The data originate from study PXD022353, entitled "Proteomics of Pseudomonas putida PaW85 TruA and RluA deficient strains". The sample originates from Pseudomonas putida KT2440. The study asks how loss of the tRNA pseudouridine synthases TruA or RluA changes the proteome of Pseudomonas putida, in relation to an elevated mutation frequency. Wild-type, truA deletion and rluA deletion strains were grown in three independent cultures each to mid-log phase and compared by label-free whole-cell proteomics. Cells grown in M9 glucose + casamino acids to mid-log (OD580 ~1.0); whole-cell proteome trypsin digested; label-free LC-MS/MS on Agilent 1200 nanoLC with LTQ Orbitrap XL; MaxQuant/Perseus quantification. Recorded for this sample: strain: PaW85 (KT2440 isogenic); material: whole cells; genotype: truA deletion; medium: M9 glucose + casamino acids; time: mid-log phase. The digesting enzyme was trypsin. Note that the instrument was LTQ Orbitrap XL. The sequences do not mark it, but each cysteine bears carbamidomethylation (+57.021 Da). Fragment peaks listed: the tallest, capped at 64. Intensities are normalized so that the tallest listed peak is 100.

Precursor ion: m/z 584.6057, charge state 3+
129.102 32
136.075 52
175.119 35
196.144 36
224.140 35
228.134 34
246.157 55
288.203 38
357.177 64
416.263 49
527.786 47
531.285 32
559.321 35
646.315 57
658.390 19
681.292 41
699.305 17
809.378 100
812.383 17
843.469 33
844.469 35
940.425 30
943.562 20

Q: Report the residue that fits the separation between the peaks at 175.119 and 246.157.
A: Difference 71.038, in line with alanine (A) (residue mass 71.037).

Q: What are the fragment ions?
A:
175.119,y1 +R
246.157,y2 +A
416.263,y4 +GL
531.285,y5 +D
646.315,y6 +D
809.378,y7 +Y
940.425,y8 +M
699.305,b7
812.383,b8 +L
681.292,b7-18
357.177,int. DGLA
136.075,imm Y

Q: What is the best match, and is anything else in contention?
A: HNSSVSSLMYDDGLAR (99%)

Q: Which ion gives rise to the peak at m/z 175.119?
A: The signal at m/z 175.119 corresponds to y1, namely the last residue (R), charge 1+.

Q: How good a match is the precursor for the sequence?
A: The computed m/z is 584.6054; the error is therefore +0.5 ppm.

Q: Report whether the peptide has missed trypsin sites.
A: None were missed.